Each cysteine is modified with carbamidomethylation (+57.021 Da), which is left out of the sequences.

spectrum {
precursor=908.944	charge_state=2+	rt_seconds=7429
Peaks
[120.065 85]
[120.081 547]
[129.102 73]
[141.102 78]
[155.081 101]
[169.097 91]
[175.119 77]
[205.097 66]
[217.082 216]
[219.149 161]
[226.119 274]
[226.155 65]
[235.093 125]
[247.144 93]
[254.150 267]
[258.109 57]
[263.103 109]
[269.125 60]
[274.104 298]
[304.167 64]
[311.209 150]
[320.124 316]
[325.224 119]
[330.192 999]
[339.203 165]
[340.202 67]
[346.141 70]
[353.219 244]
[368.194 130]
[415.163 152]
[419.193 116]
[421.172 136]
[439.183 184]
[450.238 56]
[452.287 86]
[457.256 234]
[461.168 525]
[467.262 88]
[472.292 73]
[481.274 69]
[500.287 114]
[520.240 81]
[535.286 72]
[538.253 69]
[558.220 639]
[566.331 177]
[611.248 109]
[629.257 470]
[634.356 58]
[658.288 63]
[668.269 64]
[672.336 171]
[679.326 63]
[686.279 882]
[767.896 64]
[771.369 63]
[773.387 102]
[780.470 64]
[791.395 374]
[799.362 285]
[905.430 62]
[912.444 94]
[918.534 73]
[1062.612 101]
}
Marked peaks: 686.279: b7, 558.220: b5, 120.081: Imm-F, 461.168: b4, 629.257: b6, 791.395: y8, 320.124: internal FGD, 274.104: y3-H2O, 799.362: b8, 226.119: internal PAG, 254.150: internal PGV, 353.219: internal PGVV, 217.082: y2-H2O, 439.183: y4, 566.331: internal PAGILN, 339.203: internal PAGI, 219.149: internal VF-CO, 421.172: y4-H2O, 368.194: internal NPGV, 235.093: y2, 419.193: internal VFGD, 500.287: internal PGVVF, 263.103: internal FD, 611.248: b6-H2O, 773.387: y8-H2O, 155.081: internal PG, 912.444: b9, 247.144: internal VF, 169.097: internal PA, 452.287: internal PAGIL, 120.065: y1, 520.240: y5-H2O, 141.102: internal PA-CO, 346.141: b3, 538.253: y5, 205.097: internal FG, 304.167: internal VFG, 668.269: b7-H2O, 771.369: a8, 658.288: a7, 905.430: y9, 269.125: internal NPG
Best hit: [-17.0265]-QSFDPAGILNPGVVFGDT
P(correct): 99%
Intensity explained: 74%; Backbone bonds with an ion: 12 of 17; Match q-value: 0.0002; Protein: Uncharacterized FAD-linked oxidoreductase Rv2280 (Rv2280, P9WIT1); Position in protein: 442-459; Taxon: Mycobacterium tuberculosis; Order not fixed by the main ion series: Q1-F3, P11-V13, F15-G16

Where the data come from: The sample originates from Mycobacterium tuberculosis H37Rv. The proteins were cleaved with trypsin. Acquisition was done on Orbitrap Eclipse.